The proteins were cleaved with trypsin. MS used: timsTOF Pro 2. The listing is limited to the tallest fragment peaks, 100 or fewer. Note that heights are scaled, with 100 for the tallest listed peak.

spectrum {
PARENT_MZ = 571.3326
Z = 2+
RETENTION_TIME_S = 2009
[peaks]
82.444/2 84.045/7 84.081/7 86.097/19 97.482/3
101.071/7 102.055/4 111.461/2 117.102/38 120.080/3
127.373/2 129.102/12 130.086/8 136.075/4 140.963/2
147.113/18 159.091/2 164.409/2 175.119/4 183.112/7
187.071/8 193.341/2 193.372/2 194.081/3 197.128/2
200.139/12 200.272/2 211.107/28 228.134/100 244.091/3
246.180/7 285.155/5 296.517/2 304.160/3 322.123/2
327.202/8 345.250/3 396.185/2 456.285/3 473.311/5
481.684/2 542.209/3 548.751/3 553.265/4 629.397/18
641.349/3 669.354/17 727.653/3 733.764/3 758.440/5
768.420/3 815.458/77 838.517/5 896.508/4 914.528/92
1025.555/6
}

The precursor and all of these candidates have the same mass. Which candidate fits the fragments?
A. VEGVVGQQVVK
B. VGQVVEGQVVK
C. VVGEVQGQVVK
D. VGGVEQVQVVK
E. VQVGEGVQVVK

E: VQVGEGVQVVK.

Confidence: 0.99
Ion assignments: 228.134 [b(2)]; 914.528 [y(9)]; 815.458 [y(8)]; 211.107 [b(2)-17]; 147.113 [y(1)]; 629.397 [y(6)]; 669.354 [b(7)]; 129.102 [y(1)-18]; 200.139 [a(2)]; 187.071 [int(GE)]; 327.202 [b(3)]; 130.086 [y(1)-17]; 246.180 [y(2)]; 84.045 [E-18 immonium]; 101.071 [Q immonium]; 84.081 [K-17 immonium]; 1025.555 [y(10)-17]; 285.155 [int(QVG)]; 473.311 [y(4)]; 758.440 [y(7)]; 102.055 [E immonium]; 553.265 [b(6)-17]; 456.285 [y(4)-17]; 345.250 [y(3)]; 244.091 [int(GEG)]